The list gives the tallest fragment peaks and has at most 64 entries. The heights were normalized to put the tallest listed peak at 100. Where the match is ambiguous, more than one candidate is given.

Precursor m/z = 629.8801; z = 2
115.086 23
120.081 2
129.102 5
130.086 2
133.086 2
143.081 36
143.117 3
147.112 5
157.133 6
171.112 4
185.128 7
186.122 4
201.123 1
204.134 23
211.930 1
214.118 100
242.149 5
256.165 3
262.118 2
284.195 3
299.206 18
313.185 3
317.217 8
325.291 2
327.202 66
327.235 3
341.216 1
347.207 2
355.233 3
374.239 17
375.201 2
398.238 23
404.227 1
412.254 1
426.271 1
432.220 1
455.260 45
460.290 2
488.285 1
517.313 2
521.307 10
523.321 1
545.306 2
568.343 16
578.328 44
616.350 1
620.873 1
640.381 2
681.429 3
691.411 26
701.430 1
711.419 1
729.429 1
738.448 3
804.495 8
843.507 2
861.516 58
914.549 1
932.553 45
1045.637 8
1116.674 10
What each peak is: 147.112 (y1 +K); 204.134 (y2 +G); 317.217 (y3 +L); 374.239 (y4 +G); 521.307 (y5 +F); 578.328 (y6 +G); 691.411 (y7 +L); 804.495 (y8 +L); 861.516 (y9 +G); 932.553 (y10 +A); 1045.637 (y11 +L); 523.321 (y11^2); 1116.674 (y12 +A); 143.081 (b1 +(carb)-V); 214.118 (b2 +A); 327.202 (b3 +L); 398.238 (b4 +A); 455.260 (b5 +G); 568.343 (b6 +L); 681.429 (b7 +L); 738.448 (b8 +G); 129.102 (y1-H2O); 130.086 (y1-NH3); 115.086 (a1); 186.122 (a2); 299.206 (a3); 620.873 (prec-H2O^2); 143.117 (internal-GL-CO); 157.133 (internal-AL-CO); 171.112 (internal-GL); 185.128 (internal-AL); 242.149 (internal-LAG); 256.165 (internal-ALA); 262.118 (internal-GFG); 284.195 (internal-GLL); 313.185 (internal-ALAG); 341.216 (internal-GLLG); 355.233 (internal-LAGL); 375.201 (internal-LGFG); 120.081 (immonium F)
Top candidate: (carb)-VALAGLLGFGLGK - 0.99
Modified residues: carbamylation on the N-terminus | Chemical formula: C59H99N15O15 | Precursor error: +0.9 ppm | Share of listed intensity explained: 95% | From protein: OCIA domain-containing protein 2 (OCIAD2, Q56VL3) | Residues: 87-99 | Taxon: Homo sapiens | Precursor neutral mass: 1257.746 Da

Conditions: Sample organism: Homo sapiens. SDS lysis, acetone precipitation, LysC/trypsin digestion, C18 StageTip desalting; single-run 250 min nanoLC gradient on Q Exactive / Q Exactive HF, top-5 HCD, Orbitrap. Proteins were cut into peptides with trypsin. Fragmentation technique: HCD.